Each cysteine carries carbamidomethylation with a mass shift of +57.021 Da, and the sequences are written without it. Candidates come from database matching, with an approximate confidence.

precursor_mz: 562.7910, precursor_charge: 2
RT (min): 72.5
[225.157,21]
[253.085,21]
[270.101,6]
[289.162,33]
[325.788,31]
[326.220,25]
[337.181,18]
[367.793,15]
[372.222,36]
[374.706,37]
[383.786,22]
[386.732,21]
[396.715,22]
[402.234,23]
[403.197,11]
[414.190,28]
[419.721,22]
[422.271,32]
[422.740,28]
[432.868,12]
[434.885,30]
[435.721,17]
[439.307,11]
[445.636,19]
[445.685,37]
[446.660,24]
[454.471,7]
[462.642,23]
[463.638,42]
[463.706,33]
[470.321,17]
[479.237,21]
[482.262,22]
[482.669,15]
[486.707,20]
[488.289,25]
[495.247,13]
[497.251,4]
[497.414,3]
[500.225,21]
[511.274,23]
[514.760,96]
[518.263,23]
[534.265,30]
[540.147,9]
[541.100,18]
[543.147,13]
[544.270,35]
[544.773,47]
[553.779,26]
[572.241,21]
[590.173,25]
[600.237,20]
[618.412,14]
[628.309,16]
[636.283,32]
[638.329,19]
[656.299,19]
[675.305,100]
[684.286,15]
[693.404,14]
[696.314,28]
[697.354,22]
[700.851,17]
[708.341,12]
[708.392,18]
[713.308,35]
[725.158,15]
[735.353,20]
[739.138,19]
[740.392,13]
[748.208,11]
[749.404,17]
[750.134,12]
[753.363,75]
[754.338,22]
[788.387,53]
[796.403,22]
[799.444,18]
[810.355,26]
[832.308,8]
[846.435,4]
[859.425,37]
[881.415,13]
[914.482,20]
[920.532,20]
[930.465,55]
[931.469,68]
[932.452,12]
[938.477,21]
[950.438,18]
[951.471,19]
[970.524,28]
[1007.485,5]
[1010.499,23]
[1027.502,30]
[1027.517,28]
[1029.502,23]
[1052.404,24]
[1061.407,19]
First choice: PPAAIMGDGPAK
Certainty: 0.90
Modified residues: none | Chemical formula: C49H81N13O15S | Cleavages seen: 8 of 11 | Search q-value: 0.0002 | Neutral mass: 1123.567 Da | Termini: one end was not made by the enzyme
Annotation:
675.305: y7
753.363: b8
930.465: y10
788.387: y8
859.425: y9
372.222: y4
544.270: y6
1027.517: y11
553.779: precursor-H2O++
1010.499: y11-NH3
735.353: b8-H2O
638.329: b7
337.181: b4

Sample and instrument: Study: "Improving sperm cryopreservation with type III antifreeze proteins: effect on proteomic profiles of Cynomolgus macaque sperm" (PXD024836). Sample details: organism: Macaca fascicularis; material: sperm. The proteins underwent trypsin digestion. Measurements were performed with timsTOF Pro as the instrument.